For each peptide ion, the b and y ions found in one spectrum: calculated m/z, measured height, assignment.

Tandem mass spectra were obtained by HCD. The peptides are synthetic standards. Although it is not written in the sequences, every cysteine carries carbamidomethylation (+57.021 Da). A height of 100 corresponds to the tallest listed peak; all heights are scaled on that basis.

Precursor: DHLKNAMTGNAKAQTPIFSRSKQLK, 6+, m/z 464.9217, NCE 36
497.296:100 y8^2+ | 253.093:32 b2 |
147.113:31 y1 | 553.838:23 y9^2+ |
602.364:19 y10^2+ | 260.197:14 y2 |
577.275:12 b11^2+ | 423.761:12 y7^2+ |
366.177:10 b3 | 401.912:9 y10^3+ |
606.351:8 y16^3+ | 405.700:7 b7^2+ |
340.180:6 b6^2+ | 603.382:6 y5 |
541.756:5 b10^2+ | 484.735:5 b9^2+ |
456.224:5 b8^2+ | 679.352:5 b6 |
451.563:4 b13^3+ | 494.249:4 b14^3+ |
625.358:3 y17^3+ | 527.932:3 b15^3+ |
993.584:3 y8 | 810.393:3 b7 |
331.866:2 y8^3+ | 388.255:2 y3 |
846.516:2 y7 | 740.870:2 b14^2+ |
641.322:1 b12^2+ | 304.661:1 b5^2+ |
816.483:1 y14^2+ | 791.394:1 b15^2+ |
127.050:1 b2^2+

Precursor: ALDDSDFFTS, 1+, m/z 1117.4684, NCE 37
185.128:100 b2 | 300.155:68 b3 |
415.182:37 b4 | 502.214:21 b5 |
617.241:18 b6 | 207.098:17 y2 |
764.310:3 b7 | 106.050:2 y1 |
354.166:1 y3

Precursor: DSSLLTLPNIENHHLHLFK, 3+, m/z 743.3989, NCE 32
749.899:100 y12^2+ | 856.965:28 y14^2+ |
913.507:22 y15^2+ | 806.441:16 y13^2+ |
290.098:14 b3 | 294.181:12 y2 |
403.182:11 b4 | 794.467:11 y6 |
544.324:10 y4 | 407.265:9 y3 |
1045.569:8 y8 | 203.066:6 b2 |
1498.791:6 y12 | 657.408:6 y5 |
516.266:5 b5 | 931.526:5 y7 |
1174.612:5 y9 | 644.352:4 y10^2+ |
701.373:4 y11^2+ | 147.113:4 y1 |
970.049:4 y16^2+

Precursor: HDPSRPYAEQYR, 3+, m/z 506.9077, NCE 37
633.815:100 y10^2+ | 253.093:32 b2 |
926.437:19 y7 | 175.119:8 y1 |
691.328:7 y11^2+ | 466.241:5 y3 |
666.321:5 y5 | 585.289:3 y9^2+ |
829.384:3 y6 | 595.283:3 y4 |
463.722:2 y7^2+ | 297.143:1 b5^2+ |
338.182:1 y2 | 541.773:1 y8^2+ |
527.241:1 b9^2+ | 462.720:1 b8^2+ |
591.270:1 b10^2+ | 437.178:1 b4 |
427.201:1 b7^2+ | 593.279:1 b5 |
350.146:1 b3 | 1053.475:1 b9 |
415.196:1 y6^2+ | 924.432:1 b8

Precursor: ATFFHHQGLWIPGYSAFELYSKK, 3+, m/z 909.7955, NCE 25
695.356:100 y12^2+ | 1389.705:74 y12 |
669.841:71 b11^2+ | 613.299:71 b10^2+ |
1338.674:37 b11 | 1072.567:12 y9 |
520.259:12 b9^2+ | 1225.590:10 b10 |
1039.511:8 b9 | 1292.652:8 y11 |
751.898:8 y13^2+ | 718.367:6 b12^2+ |
985.535:6 y8 | 1235.631:5 y10 |
901.480:5 y15^2+ | 604.288:5 b5 |
914.498:4 y7 | 1062.549:3 y18^2+ |
463.717:3 b8^2+ | 746.878:3 b13^2+ |
147.113:3 y1 | 741.347:3 b6 |
869.405:3 b7 | 828.410:3 b14^2+ |
767.430:2 y6 | 871.926:2 b15^2+ |
275.208:2 y2 | 362.240:2 y3 |
638.387:2 y5 | 907.444:2 b16^2+

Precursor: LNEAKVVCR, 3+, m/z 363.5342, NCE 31
533.286:100 y4 | 434.218:75 y3 |
661.381:32 y5 | 488.256:32 y8^2+ |
732.419:29 y6 | 335.150:27 y2 |
175.119:25 y1 | 331.194:20 y5^2+ |
366.713:18 y6^2+ | 431.234:11 y7^2+ |
228.134:8 b2 | 357.177:3 b3

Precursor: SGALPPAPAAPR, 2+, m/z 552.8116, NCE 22
388.724:100 y8^2+ | 776.441:47 y8 |
329.182:16 b4 | 216.098:16 b3 |
679.389:7 y7 | 445.266:4 y9^2+ |
426.235:3 b5 | 511.299:2 y5 |
594.325:1 b7 | 272.172:1 y2 |
145.061:1 b2 | 340.198:1 y7^2+ |
582.336:1 y6 | 833.452:1 b10 |
889.525:1 y9 | 523.287:1 b6 |
343.209:1 y3 | 762.414:1 b9 |
509.296:1 y11^2+

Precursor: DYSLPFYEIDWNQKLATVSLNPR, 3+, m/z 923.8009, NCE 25
1146.095:100 y19^2+ | 366.130:20 b3 |
279.098:10 b2 | 1246.153:7 y21^2+ |
1024.034:7 y17^2+ | 942.502:6 y16^2+ |
586.331:5 y5 | 786.447:5 y7 |
1097.568:5 y18^2+ | 857.484:4 y8 |
479.214:4 b4 | 877.981:4 y15^2+ |
1202.637:3 y20^2+ | 821.439:3 y14^2+ |
685.399:3 y6 | 763.926:2 y13^2+ |
970.568:2 y9 | 386.215:2 y3 |
670.886:2 y12^2+ | 272.172:2 y2 |
499.299:2 y4 | 1526.844:1 y13 |
549.835:1 y10^2+ | 576.266:1 b5 |
886.398:1 b7 | 613.864:1 y11^2+ |
1226.722:1 y11 | 723.335:1 b6 |
1015.441:1 b8 | 1340.765:1 y12 |
175.119:1 y1 | 1641.871:1 y14 |
1243.552:1 b10 | 956.959:1 b15^2+ |
1098.663:1 y10 | 393.727:1 y7^2+ |
992.478:1 b16^2+ | 1754.955:1 y15

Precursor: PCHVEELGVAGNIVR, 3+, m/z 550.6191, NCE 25
629.373:100 y6 | 558.336:85 y5 |
461.708:64 b8^2+ | 922.409:40 b8 |
785.463:37 y8 | 511.242:27 b9^2+ |
376.655:24 b6^2+ | 752.303:21 b6 |
433.197:20 b7^2+ | 546.761:20 b10^2+ |
728.441:13 y7 | 865.387:10 b7 |
315.190:9 y6^2+ | 501.314:9 y4 |
1021.477:8 b9 | 312.134:7 b5^2+ |
364.724:7 y7^2+ | 274.187:7 y2 |
623.261:6 b5 | 175.119:5 y1 |
449.777:5 y9^2+ | 387.271:4 y3 |
494.218:4 b4 | 688.835:3 b13^2+ |
395.150:3 b3 | 632.293:3 b12^2+ |
898.547:2 y9 | 575.271:2 b11^2+ |
393.235:2 y8^2+

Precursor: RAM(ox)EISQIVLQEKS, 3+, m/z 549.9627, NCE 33
832.398:100 b7 | 504.223:80 b4 |
703.398:71 y6 | 604.330:70 y5 |
617.308:55 b5 | 945.482:37 b8 |
816.483:32 y7 | 309.157:27 b5^2+ |
106.050:26 y1 | 363.187:25 y3 |
491.246:24 y4 | 234.145:24 y2 |
352.673:23 b6^2+ | 473.245:18 b8^2+ |
375.181:14 b3 | 1044.551:11 b9 |
416.703:9 b7^2+ | 252.615:6 b4^2+

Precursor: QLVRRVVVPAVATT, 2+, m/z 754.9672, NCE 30
695.438:100 b13^2+ | 644.914:76 b12^2+ |
559.309:60 y6 | 609.396:56 b11^2+ |
242.150:47 b2 | 559.861:30 b10^2+ |
475.817:29 b8^2+ | 221.113:23 y2 |
120.066:10 y1 | 341.218:7 b3 |
653.421:7 b5 | 584.862:6 y11^2+

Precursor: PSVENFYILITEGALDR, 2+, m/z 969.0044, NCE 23
987.547:100 y9 | 761.379:90 y7 |
1263.694:77 y11 | 874.463:66 y8 |
1100.631:63 y10 | 950.462:51 b8 |
1176.630:43 b10 | 1063.546:38 b9 |
837.378:31 b7 | 1524.806:29 y13 |
413.203:28 b4 | 674.314:27 b6 |
531.289:23 y5 | 1410.763:23 y12 |
1653.848:20 y14 | 660.331:17 y6 |
527.246:16 b5 | 175.119:11 y1 |
284.160:10 b3 | 1406.720:8 b12 |
403.230:8 y3 | 1277.678:5 b11 |
1534.779:4 b14 | 185.092:4 b2 |
290.146:3 y2 | 1762.890:3 b16

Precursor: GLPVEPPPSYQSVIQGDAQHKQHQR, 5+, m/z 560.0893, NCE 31
602.800:100 y10^2+ | 723.371:76 y12^2+ |
666.829:63 y11^2+ | 816.422:42 y14^2+ |
516.776:29 y8^2+ | 574.289:19 y9^2+ |
568.295:18 y4 | 696.390:16 y5 |
171.113:15 b2 | 440.236:15 y3 |
175.119:15 y1 | 772.906:13 y13^2+ |
833.449:12 y6 | 496.277:12 b5 |
482.583:11 y12^3+ | 703.019:11 y18^3+ |
417.228:10 y6^2+ | 735.370:10 y19^3+ |
593.329:9 b6 | 880.451:8 y15^2+ |
303.178:7 y2 | 268.166:6 b3 |
1032.545:5 y8 | 383.195:4 y9^3+ |
444.889:4 y11^3+ | 1204.593:4 y10 |
402.203:3 y10^3+ | 544.617:3 y14^3+ |
1005.499:3 y17^2+ | 961.507:3 y7 |
587.303:3 y15^3+ | 961.983:3 y16^2+ |
767.721:2 y20^3+ | 367.234:2 b4 |
786.401:2 b22^3+